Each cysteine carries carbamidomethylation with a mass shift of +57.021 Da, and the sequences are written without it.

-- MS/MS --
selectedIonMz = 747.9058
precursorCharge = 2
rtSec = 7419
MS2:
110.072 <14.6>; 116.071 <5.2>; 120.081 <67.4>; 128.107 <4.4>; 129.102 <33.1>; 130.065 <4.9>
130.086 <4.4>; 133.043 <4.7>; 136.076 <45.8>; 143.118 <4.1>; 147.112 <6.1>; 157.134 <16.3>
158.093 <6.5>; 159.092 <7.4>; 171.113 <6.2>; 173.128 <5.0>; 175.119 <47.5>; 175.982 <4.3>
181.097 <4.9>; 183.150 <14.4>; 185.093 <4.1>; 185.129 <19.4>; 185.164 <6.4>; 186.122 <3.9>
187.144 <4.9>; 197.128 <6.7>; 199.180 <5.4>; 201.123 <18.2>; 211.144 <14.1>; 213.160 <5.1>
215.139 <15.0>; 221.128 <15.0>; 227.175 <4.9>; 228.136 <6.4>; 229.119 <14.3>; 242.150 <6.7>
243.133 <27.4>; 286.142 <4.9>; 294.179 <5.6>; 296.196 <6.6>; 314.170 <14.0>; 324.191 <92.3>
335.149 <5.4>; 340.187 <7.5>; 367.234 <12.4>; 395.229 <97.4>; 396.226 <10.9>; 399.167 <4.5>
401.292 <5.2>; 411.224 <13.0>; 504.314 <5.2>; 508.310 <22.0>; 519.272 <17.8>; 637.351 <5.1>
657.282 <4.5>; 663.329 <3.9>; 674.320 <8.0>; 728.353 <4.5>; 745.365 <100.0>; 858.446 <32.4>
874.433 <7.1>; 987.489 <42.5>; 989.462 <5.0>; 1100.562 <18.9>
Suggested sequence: [Gln->pyro-Glu]-QVLALELPEALCR
Confidence: 0.99
Runners-up: none
Mods: cyclisation to pyroglutamate on the N-terminus; Formula: C66H111N17O20S; Precursor mass error: +3.9 ppm; Share of listed intensity explained: 64%; Cleavages seen: 8 of 12; Measured neutral mass: 1493.797 Da; Order taken from the database: Q1-L3, P8-E9, A10-L11
Ion assignments:
y6: 745.37
b4: 395.23
b3: 324.19
y1: 175.12
y8: 987.49
y7: 858.45
int(LE): 243.13
b5: 508.31
int(LA): 185.13
y9: 1100.56
y4: 519.27
int(LA-CO): 157.13
int(LE-CO): 215.14
int(LP-CO): 183.15
int(LP): 211.14
int(ALE): 314.17
int(LPEA): 411.22
a4: 367.23
int(ELP): 340.19
a3: 296.20
y1-NH3: 158.09
int(VL-CO): 185.16
y2: 335.15
b6: 637.35
int(VL): 213.16
imm(C(cam)): 133.04

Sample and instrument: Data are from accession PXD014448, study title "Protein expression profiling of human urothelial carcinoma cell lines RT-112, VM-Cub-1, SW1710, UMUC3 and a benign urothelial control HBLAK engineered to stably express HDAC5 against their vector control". The specimen is from Homo sapiens. Conditions of this sample: strain: UM-UC-3; material: cultured cells; genotype: HDAC5 overexpression (lentiviral); health: urothelial carcinoma; medium: DMEM GlutaMAX with 10% fetal calf serum. Enzyme: trypsin. Fragmentation was carried out by HCD, with Q Exactive as the instrument.